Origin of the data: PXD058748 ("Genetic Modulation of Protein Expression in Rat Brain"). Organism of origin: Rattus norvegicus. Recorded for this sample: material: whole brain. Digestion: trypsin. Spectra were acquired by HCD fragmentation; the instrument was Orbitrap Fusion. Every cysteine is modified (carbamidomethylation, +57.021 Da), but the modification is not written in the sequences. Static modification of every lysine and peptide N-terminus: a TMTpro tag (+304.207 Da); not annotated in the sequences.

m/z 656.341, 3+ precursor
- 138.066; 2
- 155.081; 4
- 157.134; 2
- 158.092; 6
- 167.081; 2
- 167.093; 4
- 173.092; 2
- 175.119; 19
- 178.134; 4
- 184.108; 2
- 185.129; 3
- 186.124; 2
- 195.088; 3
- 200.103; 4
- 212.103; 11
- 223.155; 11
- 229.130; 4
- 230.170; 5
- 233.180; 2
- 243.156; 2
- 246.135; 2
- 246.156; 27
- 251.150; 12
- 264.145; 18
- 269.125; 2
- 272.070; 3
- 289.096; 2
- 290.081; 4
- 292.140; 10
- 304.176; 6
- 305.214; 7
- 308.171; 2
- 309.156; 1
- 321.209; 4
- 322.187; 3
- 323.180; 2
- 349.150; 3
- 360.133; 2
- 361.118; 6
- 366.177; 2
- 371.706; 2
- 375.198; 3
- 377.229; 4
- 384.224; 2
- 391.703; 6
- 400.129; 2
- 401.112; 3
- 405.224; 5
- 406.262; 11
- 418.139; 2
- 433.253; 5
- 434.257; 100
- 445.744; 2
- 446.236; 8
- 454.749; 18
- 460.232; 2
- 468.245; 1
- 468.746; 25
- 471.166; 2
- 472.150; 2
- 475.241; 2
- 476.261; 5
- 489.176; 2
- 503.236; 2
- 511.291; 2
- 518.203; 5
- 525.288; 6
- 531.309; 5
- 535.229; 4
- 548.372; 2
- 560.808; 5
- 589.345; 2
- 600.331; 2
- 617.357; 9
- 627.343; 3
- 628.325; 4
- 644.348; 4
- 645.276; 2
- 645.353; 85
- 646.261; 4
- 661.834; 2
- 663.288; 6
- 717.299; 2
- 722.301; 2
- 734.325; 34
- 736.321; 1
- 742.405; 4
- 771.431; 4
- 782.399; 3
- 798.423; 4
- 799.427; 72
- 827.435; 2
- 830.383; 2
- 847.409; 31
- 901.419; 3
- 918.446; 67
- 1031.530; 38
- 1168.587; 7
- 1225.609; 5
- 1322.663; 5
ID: EPNPGHLAIAQCEAR
How sure: confident
Lower-ranked matches: n/a
Formula: C77[13C]7H136N24[15N]2O26S | Monoisotopic mass: 1966.0015 Da | Share of listed intensity explained: 84% | Bond coverage: 14 of 14 | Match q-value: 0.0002 | Neutral mass: 1966.001 Da | Order not fixed by the main ion series: none
Annotated peaks:
* 155.081 = internal PG
* 157.134 = internal LA-CO
* 158.092 = y1-NH3
* 167.093 = internal GH-CO
* 175.119 = y1
* 184.108 = internal PN-CO
* 185.129 = internal LA
* 195.088 = internal GH
* 200.103 = internal AQ
* 212.103 = internal PN
* 223.155 = internal HL-CO
* 229.130 = y2-NH3
* 246.156 = y2
* 251.150 = internal HL
* 269.125 = internal NPG
* 272.070 = internal CE-H2O
* 289.096 = internal QC
* 290.081 = internal CE
* 292.140 = internal PGH
* 305.214 = tag ion
* 308.171 = internal GHL
* 309.156 = internal PNP
* 322.187 = internal HLA
* 360.133 = internal AQC
* 361.118 = internal CEA
* 366.177 = internal PNPG
* 375.198 = y3
* 384.224 = internal AIAQ
* 400.129 = internal QCE-H2O
* 405.224 = internal PGHL
* 406.262 = a1
* 418.139 = internal QCE
* 434.257 = b1
* 460.232 = b6-NH3(2+)
* 468.746 = b6(2+)
* 476.261 = internal PGHLA
* 489.176 = internal AQCE
* 503.236 = internal PNPGH
* 518.203 = y4-NH3
* 525.288 = b7(2+)
* 531.309 = b2
* 535.229 = y4
* 560.808 = b8(2+)
* 589.345 = internal PGHLAI
* 627.343 = b3-H2O
* 628.325 = b3-NH3
* 644.348 = b10-NH3(2+)
* 645.276 = y5-H2O
* 645.353 = b3
* 646.261 = y5-NH3
* 661.834 = y12(2+)
* 663.288 = y5
* 717.299 = y6-NH3
* 734.325 = y6
* 742.405 = b4
* 771.431 = a5
* 782.399 = b5-NH3
* 799.427 = b5
* 830.383 = y7-NH3
* 847.409 = y7
* 901.419 = y8-NH3
* 918.446 = y8
* 1031.530 = y9
* 1168.587 = y10
* 1225.609 = y11
* 1322.663 = y12